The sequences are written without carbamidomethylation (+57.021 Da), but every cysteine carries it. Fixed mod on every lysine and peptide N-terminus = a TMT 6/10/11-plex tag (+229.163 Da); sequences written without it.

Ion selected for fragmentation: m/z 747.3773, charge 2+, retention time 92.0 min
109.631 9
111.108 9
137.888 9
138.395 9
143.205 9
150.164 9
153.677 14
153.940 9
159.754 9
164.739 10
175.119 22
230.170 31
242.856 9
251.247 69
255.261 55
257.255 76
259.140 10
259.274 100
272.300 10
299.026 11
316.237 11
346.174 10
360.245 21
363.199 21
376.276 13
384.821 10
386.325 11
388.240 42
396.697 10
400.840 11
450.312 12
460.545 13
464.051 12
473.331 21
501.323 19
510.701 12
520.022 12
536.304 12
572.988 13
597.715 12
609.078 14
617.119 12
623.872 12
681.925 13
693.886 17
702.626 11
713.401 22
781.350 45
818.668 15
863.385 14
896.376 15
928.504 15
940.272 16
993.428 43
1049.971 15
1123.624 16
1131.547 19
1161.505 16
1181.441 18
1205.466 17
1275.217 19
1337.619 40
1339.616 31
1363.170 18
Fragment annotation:
- y1+, 175.119
- y3+, 363.199
- y7+, 781.350
- y8+, 896.376
- y9+, 993.428
- b2+, 388.240
- b3+, 501.323
- b5+, 713.401
- b9+, 1131.547
- y2-NH3+, 259.140
- y3-NH3+, 346.174
- a2+, 360.245
- a3+, 473.331
- tag ion, 230.170
Proposed sequence: GTIPDMTADSTR - 99%
Elemental formula: C58[13C]4H105N16[15N]O23S
Calculated monoisotopic mass: 1492.7394 Da
Precursor error: +0.4 ppm
Order not fixed by the main ion series: G1-T2, M6-D9, S10-T11

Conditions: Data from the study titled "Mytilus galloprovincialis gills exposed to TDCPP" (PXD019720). The sample originates from Mytilus galloprovincialis. Sample conditions: run type: fraction series; material: gills; mixed conditions: control, solvent control (acetone) and TDCPP 10 µg/L at 7 and 28 days; extract: high pH reversed-phase peptide fraction; fraction: fraction 3. The digesting enzyme was trypsin. Acquired on LTQ Orbitrap Elite.